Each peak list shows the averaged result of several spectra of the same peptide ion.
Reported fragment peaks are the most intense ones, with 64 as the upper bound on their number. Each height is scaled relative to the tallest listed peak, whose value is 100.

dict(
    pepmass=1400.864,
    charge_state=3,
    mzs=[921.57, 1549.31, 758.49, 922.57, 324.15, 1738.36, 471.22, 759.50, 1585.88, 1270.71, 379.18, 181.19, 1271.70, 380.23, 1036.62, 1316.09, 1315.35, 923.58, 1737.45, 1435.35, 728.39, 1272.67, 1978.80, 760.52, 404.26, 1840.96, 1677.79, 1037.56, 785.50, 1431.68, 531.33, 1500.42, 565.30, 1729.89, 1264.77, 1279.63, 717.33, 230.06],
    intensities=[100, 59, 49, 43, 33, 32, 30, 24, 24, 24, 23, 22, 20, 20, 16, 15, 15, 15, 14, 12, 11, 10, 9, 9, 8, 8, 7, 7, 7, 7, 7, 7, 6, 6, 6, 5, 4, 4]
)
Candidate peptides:
* YC(cam)FAWGC(cam)C(cam)PLEGATC(cam)C(cam)DDHYSC(cam)C(cam)PHDYPIC(cam)NVR, 90%
Modifications: carbamidomethylation on C2, carbamidomethylation on C7, carbamidomethylation on C8, carbamidomethylation on C15, carbamidomethylation on C16, carbamidomethylation on C22, carbamidomethylation on C23 and carbamidomethylation on C30
Elemental formula: C175H246N50O56S8
Calculated monoisotopic mass: 4199.5704 Da
Share of listed intensity explained: 61%
Bonds covered: 13 of 32
Annotated peaks:
ion	m/z
b2	324.15
b3	471.22
y4-17	531.33
b5	728.39
y6	758.49
y6 isotope	759.50
b6	785.50
y7	921.57
y7 isotope	922.57
y8	1036.62
y8 isotope	1037.56
y19^2+	1264.77
y10	1270.71
y10 isotope	1271.70
y20^2+	1315.35
y23-17^2+	1435.35
y24^2+	1500.42
y13	1677.79
y28^2+	1737.45
y14	1840.96

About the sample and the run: Sample from Zea mays. How were the ions fragmented? By HCD. Fragment m/z values are accurate only to about 0.5.